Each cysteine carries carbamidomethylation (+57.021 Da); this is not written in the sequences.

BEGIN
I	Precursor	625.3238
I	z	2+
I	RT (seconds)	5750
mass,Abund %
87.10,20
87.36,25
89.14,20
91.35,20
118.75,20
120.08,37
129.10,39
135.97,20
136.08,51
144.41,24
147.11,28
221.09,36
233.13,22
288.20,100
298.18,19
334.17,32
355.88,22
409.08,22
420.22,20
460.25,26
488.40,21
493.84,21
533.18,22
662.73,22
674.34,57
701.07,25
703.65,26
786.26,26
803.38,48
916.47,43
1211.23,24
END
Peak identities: 288.20 y2 | 674.34 y6 | 136.08 immonium Y | 803.38 y7 | 916.47 y8 | 221.09 b2 | 334.17 b3 | 460.25 y4
Rank 1: YGILEVDGDLR (prob. 99%)
Modified residues: none
Chemical formula: C55H88N14O19
Calculated monoisotopic mass: 1248.6350 Da
Precursor mass error: -1.6 ppm
Matched intensity: 42%
Bond coverage: 6 of 10
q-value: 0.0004
Organism: Sparus aurata
Observed mass: 1248.633 Da
Residues the ladder does not order: Y1-G2, V6-D7, G8-D9, L10-R11

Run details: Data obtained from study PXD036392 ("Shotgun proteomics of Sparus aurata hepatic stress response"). The sample was obtained from Sparus aurata. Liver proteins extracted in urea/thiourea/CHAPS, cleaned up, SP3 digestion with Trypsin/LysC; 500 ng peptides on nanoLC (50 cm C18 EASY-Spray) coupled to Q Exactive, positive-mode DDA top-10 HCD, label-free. Conditions of this sample: material: liver; trial: net handling; time: 45 days. The sample was digested using trypsin. Spectra from Q Exactive.